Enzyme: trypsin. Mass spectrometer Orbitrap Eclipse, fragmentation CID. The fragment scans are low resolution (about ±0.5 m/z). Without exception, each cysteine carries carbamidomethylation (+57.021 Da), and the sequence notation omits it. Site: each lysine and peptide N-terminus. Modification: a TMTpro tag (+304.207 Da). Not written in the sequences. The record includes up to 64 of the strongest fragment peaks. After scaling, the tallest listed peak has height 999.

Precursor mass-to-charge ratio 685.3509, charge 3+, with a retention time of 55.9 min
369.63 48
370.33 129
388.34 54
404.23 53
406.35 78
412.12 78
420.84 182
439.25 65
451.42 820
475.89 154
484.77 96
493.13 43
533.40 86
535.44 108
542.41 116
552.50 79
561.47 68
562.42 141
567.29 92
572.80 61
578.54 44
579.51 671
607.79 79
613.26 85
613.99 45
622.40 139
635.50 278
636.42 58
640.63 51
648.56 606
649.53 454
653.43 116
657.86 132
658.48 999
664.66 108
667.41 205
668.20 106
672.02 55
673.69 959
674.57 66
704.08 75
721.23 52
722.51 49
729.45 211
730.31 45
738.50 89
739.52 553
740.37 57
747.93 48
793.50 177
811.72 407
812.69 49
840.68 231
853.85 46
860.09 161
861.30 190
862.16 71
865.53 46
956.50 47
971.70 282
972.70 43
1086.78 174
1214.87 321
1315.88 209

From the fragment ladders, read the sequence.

The 3+ precursor ion, m/z 685.3509, has neutral mass 2053.031 Da.

Beginning at water plus a proton (19.018), read the y ions from the C-terminus:
y1 451.42: +432.40 = K(+304.21)
y2 579.51: +128.09 = Q
y3 739.52: +160.01 = C(+57.02)
y4 840.68: +101.16 = T
Gap from the last y ion to MH+: 1213.36 = a gap of unknown composition

Take a proton (1.007) as the start and read the b series from the N-terminus:
b2 535.44: +534.43 = a gap that may be D + D, or E + T, or M + V, after taking off the terminal +304.21 (this step gives no order)
b3 648.56: +113.12 = L/I
b4 811.72: +163.16 = Y
b5 971.70: +159.98 = C(+57.02)
b6 1086.78: +115.08 = D
b7 1214.87: +128.09 = Q
b8 1315.88: +101.01 = T
Step from the last b ion to MH+ less water: 720.15 = a gap of unknown composition

These steps get as far as {534.43}LYCDQTCQK, leaving the gaps open. L = Leu or Ile.

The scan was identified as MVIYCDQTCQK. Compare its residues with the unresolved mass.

Gap 534.43 -> [TMTpro]-MV (534.316)
Total: 2053.029 Da calculated, 2053.031 Da from the precursor.

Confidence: 99%
Ion assignments: y1 +K 451.42; y2 +Q 579.51; y3 +C 739.52; y3++ 370.33; y4 +T 840.68; y4++ 420.84; y5++ +Q 484.77; y6++ +D 542.41; y7++ +C 622.40; y8++ +Y 704.08; b2 +MV 535.44; b3 +I 648.56; b4 +Y 811.72; b5 +C 971.70; b6 +D 1086.78; b7 +Q 1214.87; b8 +T 1315.88; b8++ 658.48; b9++ +C 738.50; y2-H2O 561.47; y3-NH3 722.51; b9-H2O++ 729.45; b10-H2O++ or b4-H2O 793.50; y3 iso1 740.37; b4 iso1 812.69; b5 iso1 972.70